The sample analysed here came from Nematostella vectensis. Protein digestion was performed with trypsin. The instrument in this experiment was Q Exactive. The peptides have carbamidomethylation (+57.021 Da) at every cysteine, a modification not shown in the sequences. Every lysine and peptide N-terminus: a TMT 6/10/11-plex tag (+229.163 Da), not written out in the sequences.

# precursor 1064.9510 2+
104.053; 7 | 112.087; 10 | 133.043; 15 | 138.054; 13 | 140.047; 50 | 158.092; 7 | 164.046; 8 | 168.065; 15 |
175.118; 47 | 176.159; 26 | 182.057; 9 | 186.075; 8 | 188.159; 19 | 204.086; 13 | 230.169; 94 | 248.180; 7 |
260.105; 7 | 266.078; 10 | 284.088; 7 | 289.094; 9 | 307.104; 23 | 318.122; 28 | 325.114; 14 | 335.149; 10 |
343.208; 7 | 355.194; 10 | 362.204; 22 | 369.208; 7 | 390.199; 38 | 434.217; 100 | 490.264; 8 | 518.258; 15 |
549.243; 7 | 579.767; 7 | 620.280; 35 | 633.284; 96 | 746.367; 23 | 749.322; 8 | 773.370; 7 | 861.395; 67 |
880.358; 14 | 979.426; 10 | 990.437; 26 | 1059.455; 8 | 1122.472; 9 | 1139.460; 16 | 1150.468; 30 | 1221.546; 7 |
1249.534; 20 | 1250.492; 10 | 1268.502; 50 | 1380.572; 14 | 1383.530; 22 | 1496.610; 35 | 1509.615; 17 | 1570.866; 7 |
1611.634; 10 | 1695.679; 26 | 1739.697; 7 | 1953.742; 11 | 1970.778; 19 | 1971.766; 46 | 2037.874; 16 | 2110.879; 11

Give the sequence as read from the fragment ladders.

In neutral form, the 2+ precursor at m/z 1064.9510 has a mass of 2127.887 Da.

y ions in order from the C-terminus, measured from water plus a proton (19.018):
y1 175.118: +156.100 = R
y2 335.149: +160.031 = C(+57.02)
y3 434.217: +99.068 = V
y4 549.243: +115.026 = D
y5 620.280: +71.037 = A
y6 749.322: +129.042 = E
y7 880.358: +131.036 = M
y8 979.426: +99.068 = V
y9 1139.460: +160.034 = C(+57.02)
y10 1268.502: +129.042 = E
y11 1383.530: +115.028 = D
y12 1496.610: +113.080 = L/I
y13 1611.634: +115.024 = D
y14 1739.697: +128.063 = Q
Subtracting the last y ion from MH+: 389.20 = C(+57.02) with the terminal +229.16

b ions in order from the N-terminus, measured from a proton (1.007):
b1 390.199: +389.192 = C(+57.02) with the terminal +229.16
b2 518.258: +128.059 = Q
b3 633.284: +115.026 = D
b4 746.367: +113.083 = L/I
b5 861.395: +115.028 = D
b6 990.437: +129.042 = E
b7 1150.468: +160.031 = C(+57.02)
b8 1249.534: +99.066 = V
b9 1380.572: +131.038 = M
b10 1509.615: +129.043 = E
b 1695.679: +186.064 = a gap (could be W, or A + D, or E + G, in either order)
From the last b ion to the whole peptide (MH+, less water): 415.21 = a gap (residues unknown)

Peptide match CQDIDECVMEADVCR; calc. mass 2127.890 Da. Note that the steps do not separate L from I.

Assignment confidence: firm
Peaks accounted for:
  175.118 y1 +R
  335.149 y2 +C
  434.217 y3 +V
  549.243 y4 +D
  620.280 y5 +A
  749.322 y6 +E
  880.358 y7 +M
  979.426 y8 +V
  1139.460 y9 +C
  1268.502 y10 +E
  1383.530 y11 +D
  1496.610 y12 +I
  1611.634 y13 +D
  1739.697 y14 +Q
  390.199 b1 +C
  518.258 b2 +Q
  633.284 b3 +D
  746.367 b4 +I
  861.395 b5 +D
  990.437 b6 +E
  1150.468 b7 +C
  1249.534 b8 +V
  1380.572 b9 +M
  1509.615 b10 +E
  1695.679 b12 +AD
  158.092 y1-NH3
  318.122 y2-NH3
  1250.492 y10-H2O
  362.204 a1
  490.264 a2
  1122.472 a7
  1221.546 a8
  260.105 internal CV
  104.053 imm. M
  112.087 imm. R-NH3
  133.043 imm. C(cam)
  230.169 intact tag